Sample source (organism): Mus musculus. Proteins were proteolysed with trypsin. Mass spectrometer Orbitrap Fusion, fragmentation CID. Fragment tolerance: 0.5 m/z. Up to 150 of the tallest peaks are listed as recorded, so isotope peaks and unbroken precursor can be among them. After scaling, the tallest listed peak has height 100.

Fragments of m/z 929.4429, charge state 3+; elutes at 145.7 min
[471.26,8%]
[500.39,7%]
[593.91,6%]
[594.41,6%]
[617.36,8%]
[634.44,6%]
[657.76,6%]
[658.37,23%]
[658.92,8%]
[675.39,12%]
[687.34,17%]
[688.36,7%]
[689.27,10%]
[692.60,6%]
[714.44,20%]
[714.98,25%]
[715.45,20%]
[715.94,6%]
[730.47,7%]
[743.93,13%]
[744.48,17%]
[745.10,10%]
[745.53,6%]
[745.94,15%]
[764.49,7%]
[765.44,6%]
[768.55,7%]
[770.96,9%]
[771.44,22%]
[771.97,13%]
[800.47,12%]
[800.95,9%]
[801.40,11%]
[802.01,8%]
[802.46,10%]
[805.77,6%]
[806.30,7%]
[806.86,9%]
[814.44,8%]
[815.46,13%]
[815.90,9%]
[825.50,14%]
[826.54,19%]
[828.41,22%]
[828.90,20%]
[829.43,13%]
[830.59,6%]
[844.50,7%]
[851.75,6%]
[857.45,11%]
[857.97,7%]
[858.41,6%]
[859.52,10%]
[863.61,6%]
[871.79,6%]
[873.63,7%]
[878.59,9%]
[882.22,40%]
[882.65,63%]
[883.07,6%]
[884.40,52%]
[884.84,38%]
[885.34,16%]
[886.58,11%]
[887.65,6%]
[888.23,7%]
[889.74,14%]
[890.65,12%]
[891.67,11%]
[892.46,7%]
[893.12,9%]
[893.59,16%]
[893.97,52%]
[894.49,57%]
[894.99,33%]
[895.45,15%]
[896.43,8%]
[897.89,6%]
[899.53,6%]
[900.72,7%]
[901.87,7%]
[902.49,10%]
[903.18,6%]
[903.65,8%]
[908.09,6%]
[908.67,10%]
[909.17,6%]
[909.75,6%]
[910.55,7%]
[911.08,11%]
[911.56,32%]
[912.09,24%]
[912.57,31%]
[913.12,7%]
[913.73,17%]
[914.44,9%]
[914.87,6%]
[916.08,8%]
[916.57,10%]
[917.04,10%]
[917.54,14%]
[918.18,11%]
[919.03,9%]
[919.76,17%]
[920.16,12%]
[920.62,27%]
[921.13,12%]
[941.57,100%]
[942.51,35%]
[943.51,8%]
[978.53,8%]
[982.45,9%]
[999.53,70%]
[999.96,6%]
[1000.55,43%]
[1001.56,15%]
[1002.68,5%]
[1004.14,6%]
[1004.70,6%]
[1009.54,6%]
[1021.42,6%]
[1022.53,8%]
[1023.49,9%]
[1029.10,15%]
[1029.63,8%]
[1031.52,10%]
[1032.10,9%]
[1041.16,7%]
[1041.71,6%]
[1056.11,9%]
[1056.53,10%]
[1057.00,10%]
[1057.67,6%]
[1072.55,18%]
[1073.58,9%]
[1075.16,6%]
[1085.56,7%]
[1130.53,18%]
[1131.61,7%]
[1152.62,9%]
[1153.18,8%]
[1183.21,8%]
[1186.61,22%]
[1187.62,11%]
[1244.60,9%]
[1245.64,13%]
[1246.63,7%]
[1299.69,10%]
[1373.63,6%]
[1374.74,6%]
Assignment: (itraq8)-EQQN(deam)AFYEILN(deam)MPNLNEEQR
Certainty: very weak, 10%
Other candidates: (itraq8)-EQ(deam)QNAFYEILN(deam)MPNLNEEQR (very weak, 10%); (itraq8)-EQQ(deam)NAFYEILN(deam)MPNLNEEQR (very weak, 10%); (itraq8)-EQQ(deam)N(deam)AFYEILNMPNLNEEQR (very weak, 5%); another sequence or form (moderate, 65%)
Fragment assignments for the first candidate: 675.39 (y5); 771.44 (b10^2 or y6-17); 800.95 (y13^2); 828.90 (b11^2); 882.65 (y14^2); 894.49 (b12^2); 902.49 (y7); 999.53 (y8); 1023.49 (b6); 1056.53 (b15^2); 1130.53 (y9); 1131.61 (y9 13C); 1186.61 (b7); 1187.62 (b7 13C); 1245.64 (y10); 1246.63 (y10 13C)